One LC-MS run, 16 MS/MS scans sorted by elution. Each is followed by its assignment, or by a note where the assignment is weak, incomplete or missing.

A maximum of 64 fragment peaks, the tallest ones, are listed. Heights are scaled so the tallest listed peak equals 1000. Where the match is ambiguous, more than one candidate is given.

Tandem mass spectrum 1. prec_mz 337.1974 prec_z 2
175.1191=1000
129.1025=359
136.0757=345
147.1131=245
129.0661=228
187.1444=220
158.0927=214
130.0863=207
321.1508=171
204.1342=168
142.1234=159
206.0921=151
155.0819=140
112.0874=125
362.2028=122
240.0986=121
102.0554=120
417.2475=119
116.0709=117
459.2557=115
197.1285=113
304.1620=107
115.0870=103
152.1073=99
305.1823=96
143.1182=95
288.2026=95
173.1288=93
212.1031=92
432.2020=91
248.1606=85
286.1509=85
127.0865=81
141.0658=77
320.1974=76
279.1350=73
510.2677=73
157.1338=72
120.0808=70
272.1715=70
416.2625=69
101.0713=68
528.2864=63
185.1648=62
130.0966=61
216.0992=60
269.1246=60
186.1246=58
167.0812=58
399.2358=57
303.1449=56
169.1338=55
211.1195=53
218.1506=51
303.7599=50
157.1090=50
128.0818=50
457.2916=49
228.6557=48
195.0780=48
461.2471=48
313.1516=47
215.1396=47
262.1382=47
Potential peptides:
1) LTPGTGK [80%]
Measured neutral mass: 672.380 Da
Peak annotations:
129.1025,y1-H2O
130.0863,y1-NH3
147.1131,y1
186.1246,y2-H2O
187.1444,a2
197.1285,b2-H2O
204.1342,y2
215.1396,b2
305.1823,y3
362.2028,y4
459.2557,y5

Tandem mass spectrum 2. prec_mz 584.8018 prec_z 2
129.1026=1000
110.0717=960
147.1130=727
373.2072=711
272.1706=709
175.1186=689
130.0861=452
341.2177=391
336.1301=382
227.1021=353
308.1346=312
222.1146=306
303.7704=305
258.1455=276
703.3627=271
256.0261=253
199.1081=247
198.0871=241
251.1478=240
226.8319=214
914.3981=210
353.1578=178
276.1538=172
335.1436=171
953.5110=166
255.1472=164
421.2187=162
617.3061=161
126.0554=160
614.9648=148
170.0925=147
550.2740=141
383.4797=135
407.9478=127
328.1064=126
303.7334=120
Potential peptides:
1) QSHITQTPEK [95%]
Chemical formula: C49H81N15O18
Calculated mass: 1167.5884 Da
Matched intensity: 55%
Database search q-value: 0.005
Measured neutral mass: 1167.589 Da
Peak annotations:
110.0717,immonium H
129.1026,y1-H2O
130.0861,y1-NH3
147.1130,y1
198.0871,b2-H2O
199.1081,internal TP
227.1021,internal PE
258.1455,y2-H2O
276.1538,y2
335.1436,b3-H2O
336.1301,b3-NH3
353.1578,b3
373.2072,y3
703.3627,y6
953.5110,y8

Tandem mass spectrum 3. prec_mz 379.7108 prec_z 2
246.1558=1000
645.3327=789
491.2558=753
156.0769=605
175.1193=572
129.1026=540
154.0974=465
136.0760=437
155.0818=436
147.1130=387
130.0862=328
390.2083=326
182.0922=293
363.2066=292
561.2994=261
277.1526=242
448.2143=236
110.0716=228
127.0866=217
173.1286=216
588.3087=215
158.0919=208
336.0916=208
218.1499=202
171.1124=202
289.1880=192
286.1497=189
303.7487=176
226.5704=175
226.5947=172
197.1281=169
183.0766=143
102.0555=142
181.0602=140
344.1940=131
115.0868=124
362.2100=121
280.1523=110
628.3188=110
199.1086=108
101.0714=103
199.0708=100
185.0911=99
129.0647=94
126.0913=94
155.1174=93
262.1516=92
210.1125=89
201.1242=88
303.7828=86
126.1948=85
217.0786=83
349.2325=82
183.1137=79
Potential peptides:
1) IGPTSQR [90%]
Chemical formula: C31H55N11O11
Calculated mass: 757.4083 Da
Matched intensity: 26%
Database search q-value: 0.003
Source protein: RE43931p (Dmel\CG6055, Q9VM07)
Measured neutral mass: 757.407 Da
Peak annotations:
101.0714,immonium Q
158.0919,y1-NH3
171.1124,b2
175.1193,y1
286.1497,y2-NH3
390.2083,y3
491.2558,y4
588.3087,y5
645.3327,y6

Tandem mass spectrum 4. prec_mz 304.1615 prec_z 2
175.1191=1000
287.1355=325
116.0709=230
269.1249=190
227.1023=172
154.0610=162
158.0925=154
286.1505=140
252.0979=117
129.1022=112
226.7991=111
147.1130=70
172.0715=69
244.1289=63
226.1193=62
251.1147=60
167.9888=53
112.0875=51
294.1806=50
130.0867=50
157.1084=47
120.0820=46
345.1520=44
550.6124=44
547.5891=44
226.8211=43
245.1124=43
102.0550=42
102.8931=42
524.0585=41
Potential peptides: no peptide assigned
Measured neutral mass: 606.308 Da

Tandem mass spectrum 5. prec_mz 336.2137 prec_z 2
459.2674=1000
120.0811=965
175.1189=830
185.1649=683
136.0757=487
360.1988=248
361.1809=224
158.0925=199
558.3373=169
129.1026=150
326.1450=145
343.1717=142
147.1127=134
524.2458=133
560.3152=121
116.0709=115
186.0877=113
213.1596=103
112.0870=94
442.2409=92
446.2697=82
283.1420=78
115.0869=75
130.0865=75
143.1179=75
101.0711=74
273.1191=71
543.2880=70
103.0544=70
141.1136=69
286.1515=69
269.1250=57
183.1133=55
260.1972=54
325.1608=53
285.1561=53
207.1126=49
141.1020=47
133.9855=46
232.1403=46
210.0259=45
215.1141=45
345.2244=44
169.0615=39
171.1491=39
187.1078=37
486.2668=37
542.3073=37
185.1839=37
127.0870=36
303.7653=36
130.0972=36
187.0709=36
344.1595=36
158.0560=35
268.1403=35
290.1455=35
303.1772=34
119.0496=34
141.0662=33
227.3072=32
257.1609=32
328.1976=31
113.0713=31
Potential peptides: no reliable match
Measured neutral mass: 670.413 Da

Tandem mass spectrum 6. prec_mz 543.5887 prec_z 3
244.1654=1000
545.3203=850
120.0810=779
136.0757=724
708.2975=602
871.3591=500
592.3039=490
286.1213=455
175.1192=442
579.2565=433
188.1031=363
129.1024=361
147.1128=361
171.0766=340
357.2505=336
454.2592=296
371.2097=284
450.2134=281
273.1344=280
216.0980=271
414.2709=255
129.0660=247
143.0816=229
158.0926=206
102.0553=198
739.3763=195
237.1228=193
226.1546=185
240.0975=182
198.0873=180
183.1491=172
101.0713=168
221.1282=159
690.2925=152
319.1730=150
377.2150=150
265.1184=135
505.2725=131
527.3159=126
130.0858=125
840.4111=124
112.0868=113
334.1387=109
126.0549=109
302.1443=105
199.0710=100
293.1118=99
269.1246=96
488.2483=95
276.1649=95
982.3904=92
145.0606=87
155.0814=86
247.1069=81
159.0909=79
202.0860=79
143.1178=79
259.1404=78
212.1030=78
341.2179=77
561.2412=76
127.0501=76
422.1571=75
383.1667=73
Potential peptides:
1) GSEQQTSATFSQTTR [99%]
Chemical formula: C65H105N21O28
Calculated mass: 1627.7438 Da
Matched intensity: 23%
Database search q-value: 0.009
Source protein: Eukaryotic translation initiation factor 4G1, isoform B (eIF4G1, A8DZ29)
Measured neutral mass: 1627.744 Da
Peak annotations:
101.0713,immonium Q
102.0553,immonium E
112.0868,immonium R-NH3
120.0810,immonium F
127.0501,b2-H2O
145.0606,b2
158.0926,y1-NH3
175.1192,y1
259.1404,y2-NH3
276.1649,y2
377.2150,y3
488.2483,y4-NH3
505.2725,y4
592.3039,y5
739.3763,y6
840.4111,y7

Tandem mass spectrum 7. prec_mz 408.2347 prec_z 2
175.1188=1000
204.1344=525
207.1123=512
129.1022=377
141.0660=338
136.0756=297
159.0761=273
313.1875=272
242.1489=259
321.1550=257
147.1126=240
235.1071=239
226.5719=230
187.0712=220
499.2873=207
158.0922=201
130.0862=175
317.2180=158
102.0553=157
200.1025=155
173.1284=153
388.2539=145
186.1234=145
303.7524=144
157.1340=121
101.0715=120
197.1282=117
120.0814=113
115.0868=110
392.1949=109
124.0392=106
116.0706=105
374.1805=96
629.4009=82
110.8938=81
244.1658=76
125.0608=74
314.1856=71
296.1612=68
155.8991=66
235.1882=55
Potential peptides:
1) GEIQAIGK [90%]
Chemical formula: C35H62N10O12
Calculated mass: 814.4549 Da
Matched intensity: 41%
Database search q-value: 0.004
Source protein: Vesicle-fusing ATPase 1 (comt, P46461)
Measured neutral mass: 814.455 Da
Peak annotations:
101.0715,immonium Q
102.0553,immonium E
129.1022,y1-H2O
130.0862,y1-NH3
147.1126,y1
159.0761,a2
186.1234,y2-H2O
187.0712,b2
204.1344,y2
242.1489,internal AIG
313.1875,internal IQA
317.2180,y3
388.2539,y4
499.2873,y5-NH3
629.4009,y6

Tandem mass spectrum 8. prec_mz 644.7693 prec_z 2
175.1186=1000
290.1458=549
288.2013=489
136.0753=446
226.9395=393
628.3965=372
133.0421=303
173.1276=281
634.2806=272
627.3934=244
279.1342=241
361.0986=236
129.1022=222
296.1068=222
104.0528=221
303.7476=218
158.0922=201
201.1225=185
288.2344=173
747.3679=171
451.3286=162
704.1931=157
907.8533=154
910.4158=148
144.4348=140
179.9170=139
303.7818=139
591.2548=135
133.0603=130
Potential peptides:
1) MSC(cam)YITQDDR [90%]
Chemical formula: C51H81N15O20S2
Calculated mass: 1287.5224 Da
Matched intensity: 46%
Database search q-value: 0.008
Measured neutral mass: 1287.524 Da
Peak annotations:
104.0528,immonium M
133.0421,immonium C(cam)
136.0753,immonium Y
158.0922,y1-NH3
175.1186,y1
290.1458,y2
361.0986,b3-H2O
634.2806,y5
747.3679,y6
910.4158,y7

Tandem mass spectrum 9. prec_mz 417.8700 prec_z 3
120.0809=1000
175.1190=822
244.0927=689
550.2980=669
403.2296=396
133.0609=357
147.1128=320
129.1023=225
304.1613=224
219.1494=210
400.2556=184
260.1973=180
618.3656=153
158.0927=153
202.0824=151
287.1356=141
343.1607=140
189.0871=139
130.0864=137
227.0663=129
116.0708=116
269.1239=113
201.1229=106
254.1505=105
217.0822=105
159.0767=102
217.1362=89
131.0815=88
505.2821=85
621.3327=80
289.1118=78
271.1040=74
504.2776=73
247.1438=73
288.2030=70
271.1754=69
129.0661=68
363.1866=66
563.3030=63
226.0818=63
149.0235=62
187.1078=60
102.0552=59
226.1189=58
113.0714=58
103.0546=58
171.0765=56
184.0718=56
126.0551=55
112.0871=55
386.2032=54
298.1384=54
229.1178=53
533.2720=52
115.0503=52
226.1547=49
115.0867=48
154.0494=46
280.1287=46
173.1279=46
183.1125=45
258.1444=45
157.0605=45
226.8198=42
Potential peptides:
1) DQVSNSAFVER [99%]
Chemical formula: C52H82N16O20
Calculated mass: 1250.5891 Da
Matched intensity: 62%
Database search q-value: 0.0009
Source protein: Heat shock protein 83 (Hsp83, P02828)
Measured neutral mass: 1250.588 Da
Peak annotations:
102.0552,immonium E
112.0871,immonium R-NH3
120.0809,immonium F
131.0815,internal SA-CO
158.0927,y1-NH3
159.0767,internal SA
175.1190,y1
184.0718,internal SN-H2O
187.1078,internal VS
201.1229,internal VE-CO
202.0824,internal SN
219.1494,internal FV-CO
226.0818,b2-H2O
227.0663,b2-NH3
229.1178,internal VE
244.0927,b2
247.1438,internal FV
271.1040,internal SNS-H2O
287.1356,y2-NH3
289.1118,internal SNS
304.1613,y2
343.1607,b3
386.2032,y3-NH3
403.2296,y3
533.2720,y4-NH3
550.2980,y4
621.3327,y5

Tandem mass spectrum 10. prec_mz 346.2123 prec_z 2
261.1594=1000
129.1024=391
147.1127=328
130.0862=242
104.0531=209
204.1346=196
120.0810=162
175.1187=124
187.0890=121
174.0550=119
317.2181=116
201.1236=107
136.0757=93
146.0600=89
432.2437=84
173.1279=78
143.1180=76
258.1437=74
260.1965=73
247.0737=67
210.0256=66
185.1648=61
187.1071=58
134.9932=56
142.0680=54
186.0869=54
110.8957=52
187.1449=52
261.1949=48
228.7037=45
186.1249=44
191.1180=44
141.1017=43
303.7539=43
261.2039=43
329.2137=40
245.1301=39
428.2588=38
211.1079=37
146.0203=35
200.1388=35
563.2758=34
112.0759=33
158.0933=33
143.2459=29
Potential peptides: not identified
Measured neutral mass: 690.410 Da

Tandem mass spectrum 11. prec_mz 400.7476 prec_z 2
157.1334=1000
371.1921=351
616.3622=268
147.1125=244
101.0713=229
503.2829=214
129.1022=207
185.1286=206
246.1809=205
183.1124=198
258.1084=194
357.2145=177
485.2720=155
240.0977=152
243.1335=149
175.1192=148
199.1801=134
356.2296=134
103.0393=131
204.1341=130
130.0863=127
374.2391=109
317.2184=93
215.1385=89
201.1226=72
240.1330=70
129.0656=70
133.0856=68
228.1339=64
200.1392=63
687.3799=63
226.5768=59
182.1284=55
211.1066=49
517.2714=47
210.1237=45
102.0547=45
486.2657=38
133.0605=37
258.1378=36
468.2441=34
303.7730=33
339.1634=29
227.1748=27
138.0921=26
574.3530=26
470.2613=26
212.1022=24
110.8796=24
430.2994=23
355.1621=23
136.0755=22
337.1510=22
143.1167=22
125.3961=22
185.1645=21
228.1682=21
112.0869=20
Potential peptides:
1) ALIEQVK [40%]
2) ALLEQVK [40%]
Measured neutral mass: 799.481 Da
Peak annotations under the best match:
101.0713,immonium Q
102.0547,immonium E
129.1022,y1-H2O
130.0863,y1-NH3
147.1125,y1
157.1334,a2
185.1286,b2
199.1801,internal LI-CO
200.1392,internal QV-CO
215.1385,internal IE-CO
227.1748,internal LI
228.1339,internal QV
228.1682,y2-H2O
240.0977,internal EQ-H2O
243.1335,internal IE
246.1809,y2
258.1084,internal EQ
356.2296,y3-H2O
357.2145,y3-NH3
371.1921,internal IEQ
374.2391,y3
470.2613,internal IEQV
485.2720,y4-H2O
503.2829,y4
616.3622,y5

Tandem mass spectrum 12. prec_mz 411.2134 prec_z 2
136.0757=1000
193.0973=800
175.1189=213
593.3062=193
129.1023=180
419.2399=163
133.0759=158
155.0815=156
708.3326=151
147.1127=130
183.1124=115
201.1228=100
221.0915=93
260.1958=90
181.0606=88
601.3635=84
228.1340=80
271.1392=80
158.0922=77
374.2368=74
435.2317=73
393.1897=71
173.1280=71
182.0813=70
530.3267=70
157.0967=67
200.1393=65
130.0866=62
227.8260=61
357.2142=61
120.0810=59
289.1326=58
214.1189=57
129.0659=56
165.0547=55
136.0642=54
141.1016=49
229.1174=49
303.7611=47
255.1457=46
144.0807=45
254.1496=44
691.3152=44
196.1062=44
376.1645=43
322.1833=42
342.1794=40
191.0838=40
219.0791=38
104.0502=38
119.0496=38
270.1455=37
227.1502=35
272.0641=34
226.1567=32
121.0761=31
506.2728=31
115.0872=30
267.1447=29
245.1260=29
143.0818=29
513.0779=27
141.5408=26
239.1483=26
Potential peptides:
1) IDSLSMR [90%]
Chemical formula: C33H60N10O12S
Calculated mass: 820.4113 Da
Matched intensity: 17%
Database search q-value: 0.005
Source protein: Eukaryotic translation initiation factor 3 subunit E (eIF3e, O77410)
Measured neutral mass: 820.412 Da
Peak annotations:
104.0502,immonium M
158.0922,y1-NH3
175.1189,y1
201.1228,a2
229.1174,b2
245.1260,y4-NH3²⁺
289.1326,y2-NH3
376.1645,y3-NH3
393.1897,y3
506.2728,y4
593.3062,y5
708.3326,y6

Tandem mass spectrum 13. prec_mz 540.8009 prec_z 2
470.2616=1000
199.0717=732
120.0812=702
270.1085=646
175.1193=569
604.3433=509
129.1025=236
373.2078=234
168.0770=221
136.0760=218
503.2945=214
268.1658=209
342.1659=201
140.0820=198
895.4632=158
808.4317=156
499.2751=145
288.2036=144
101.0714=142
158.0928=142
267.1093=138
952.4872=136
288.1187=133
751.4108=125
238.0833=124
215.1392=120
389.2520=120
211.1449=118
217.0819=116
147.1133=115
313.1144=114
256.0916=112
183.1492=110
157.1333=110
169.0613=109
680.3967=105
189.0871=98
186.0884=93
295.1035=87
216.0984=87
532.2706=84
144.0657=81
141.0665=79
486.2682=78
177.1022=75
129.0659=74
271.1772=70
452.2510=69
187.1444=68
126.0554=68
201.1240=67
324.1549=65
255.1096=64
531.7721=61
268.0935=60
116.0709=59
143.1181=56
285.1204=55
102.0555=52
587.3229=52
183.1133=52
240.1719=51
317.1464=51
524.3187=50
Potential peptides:
1) DTAIPLPPEK [90%]
Chemical formula: C49H81N11O16
Calculated mass: 1079.5863 Da
Matched intensity: 34%
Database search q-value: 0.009
Measured neutral mass: 1079.587 Da
Peak annotations:
102.0555,immonium E
129.1025,y1-H2O
147.1133,y1
189.0871,a2
199.0717,b2-H2O
217.0819,b2
270.1085,b3-H2O
288.1187,b3
324.1549,internal PPE
373.2078,y3
452.2510,y4-H2O
470.2616,y4
680.3967,y6
Likely also present: QGSGFTNTIR, 2+, precursor 540.78. Ions: y1 175.1193, b2 186.0884, y2 288.2036, y3 389.2520, y4 503.2945, y5 604.3433, y6 751.4108, y7 808.4317, y8 895.4632, y9 952.4872

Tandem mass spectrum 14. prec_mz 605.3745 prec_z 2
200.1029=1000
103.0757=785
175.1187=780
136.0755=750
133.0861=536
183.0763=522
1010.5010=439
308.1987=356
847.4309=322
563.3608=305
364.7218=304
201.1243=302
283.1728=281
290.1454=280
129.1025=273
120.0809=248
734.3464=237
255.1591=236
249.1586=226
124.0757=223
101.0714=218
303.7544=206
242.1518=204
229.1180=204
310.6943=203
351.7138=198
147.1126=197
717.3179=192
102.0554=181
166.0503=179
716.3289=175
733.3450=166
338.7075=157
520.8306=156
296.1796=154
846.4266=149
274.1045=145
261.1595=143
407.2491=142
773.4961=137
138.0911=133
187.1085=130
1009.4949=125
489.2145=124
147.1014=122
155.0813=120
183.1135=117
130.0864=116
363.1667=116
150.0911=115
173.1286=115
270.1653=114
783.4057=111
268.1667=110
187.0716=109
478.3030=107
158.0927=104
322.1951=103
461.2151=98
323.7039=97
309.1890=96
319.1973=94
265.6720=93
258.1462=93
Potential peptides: not identified
Measured neutral mass: 1208.734 Da

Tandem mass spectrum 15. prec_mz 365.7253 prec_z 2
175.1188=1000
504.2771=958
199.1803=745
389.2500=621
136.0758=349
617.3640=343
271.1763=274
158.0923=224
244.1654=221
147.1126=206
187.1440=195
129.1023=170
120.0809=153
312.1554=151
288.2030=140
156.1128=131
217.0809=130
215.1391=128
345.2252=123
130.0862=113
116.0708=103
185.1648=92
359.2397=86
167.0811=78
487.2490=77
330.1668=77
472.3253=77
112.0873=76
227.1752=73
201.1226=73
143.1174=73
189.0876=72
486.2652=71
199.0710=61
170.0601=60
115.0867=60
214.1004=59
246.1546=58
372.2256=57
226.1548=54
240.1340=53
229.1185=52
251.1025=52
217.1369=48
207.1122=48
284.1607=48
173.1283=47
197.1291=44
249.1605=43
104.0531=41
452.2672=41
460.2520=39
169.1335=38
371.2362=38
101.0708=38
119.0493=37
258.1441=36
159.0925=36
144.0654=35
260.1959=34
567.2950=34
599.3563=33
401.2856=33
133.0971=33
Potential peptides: no peptide assigned
Measured neutral mass: 729.436 Da

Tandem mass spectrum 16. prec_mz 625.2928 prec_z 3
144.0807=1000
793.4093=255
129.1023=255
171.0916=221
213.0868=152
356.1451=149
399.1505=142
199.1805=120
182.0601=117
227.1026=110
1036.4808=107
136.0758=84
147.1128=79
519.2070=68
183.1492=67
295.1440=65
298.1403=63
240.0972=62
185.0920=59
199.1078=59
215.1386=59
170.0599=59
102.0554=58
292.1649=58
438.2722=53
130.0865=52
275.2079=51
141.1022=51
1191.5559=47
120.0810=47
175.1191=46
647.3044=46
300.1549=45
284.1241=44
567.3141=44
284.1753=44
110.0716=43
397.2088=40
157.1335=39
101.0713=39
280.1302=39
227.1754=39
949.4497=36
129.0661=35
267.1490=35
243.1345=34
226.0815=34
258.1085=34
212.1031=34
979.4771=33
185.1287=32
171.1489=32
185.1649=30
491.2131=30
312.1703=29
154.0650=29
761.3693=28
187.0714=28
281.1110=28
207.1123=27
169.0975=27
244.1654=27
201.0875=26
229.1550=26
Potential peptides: unidentified
Measured neutral mass: 1872.857 Da

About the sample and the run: The sample is from Drosophila melanogaster. Sample details: extract: affinity pull-down. The proteins were cleaved with trypsin. Fragment spectra were generated by HCD and measured on Q Exactive.